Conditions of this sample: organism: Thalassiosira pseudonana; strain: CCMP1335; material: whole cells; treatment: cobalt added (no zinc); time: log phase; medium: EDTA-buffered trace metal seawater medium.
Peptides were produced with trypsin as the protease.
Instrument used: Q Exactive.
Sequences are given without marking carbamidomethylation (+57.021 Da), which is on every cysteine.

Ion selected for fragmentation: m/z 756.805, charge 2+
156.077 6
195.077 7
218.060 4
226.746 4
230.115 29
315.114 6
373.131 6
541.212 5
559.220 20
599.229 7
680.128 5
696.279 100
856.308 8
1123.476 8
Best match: TQCGPLCPPEGCH (prob. 99%)
Formula: C60H93N19O21S3
Monoisotopic mass: 1511.5956 Da
Backbone bonds with an ion: 7 of 12
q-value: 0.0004
Precursor neutral mass: 1511.595 Da
Fragment assignments: 156.08 y1; 373.13 y3; 599.23 y5; 696.28 y6; 856.31 y7; 1123.48 y10; 230.12 b2; 218.06 int CG; 315.11 int CGP; 541.21 int PPEGC